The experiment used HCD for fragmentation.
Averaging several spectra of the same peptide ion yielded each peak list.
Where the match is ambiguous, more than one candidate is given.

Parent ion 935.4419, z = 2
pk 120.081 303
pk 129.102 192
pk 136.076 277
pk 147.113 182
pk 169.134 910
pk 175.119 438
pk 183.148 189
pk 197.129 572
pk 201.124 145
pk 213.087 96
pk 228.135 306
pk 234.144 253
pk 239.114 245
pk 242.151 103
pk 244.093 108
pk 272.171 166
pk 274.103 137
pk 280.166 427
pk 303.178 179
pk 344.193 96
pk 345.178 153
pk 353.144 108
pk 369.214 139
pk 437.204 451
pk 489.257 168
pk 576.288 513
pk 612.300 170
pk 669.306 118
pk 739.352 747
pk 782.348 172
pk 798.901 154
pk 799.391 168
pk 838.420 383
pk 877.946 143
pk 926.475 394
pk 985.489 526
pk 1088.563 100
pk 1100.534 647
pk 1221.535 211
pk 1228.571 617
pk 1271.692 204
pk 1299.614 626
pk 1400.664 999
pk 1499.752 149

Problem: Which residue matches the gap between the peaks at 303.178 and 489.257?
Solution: The gap comes to 186.079. The residue that fits is tryptophan (W), residue mass 186.079.

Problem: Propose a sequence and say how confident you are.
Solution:
1. DGTPVTAQDFVYSWQR (0.99)

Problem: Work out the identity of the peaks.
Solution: 120.08 immonium F; 136.08 immonium Y; 169.13 PV-CO internal; 175.12 y1; 197.13 PV internal; 201.12 VT internal; 244.09 QD internal; 274.10 b3; 303.18 y2; 353.14 b4-H2O; 369.21 PVTA internal; 489.26 y3; 576.29 y4; 612.30 PVTAQD internal; 739.35 y5; 798.90 y13(2+); 799.39 y13(2+) 13C; 838.42 y6; 985.49 y7; 1228.57 y9; 1299.61 y10; 1400.66 y11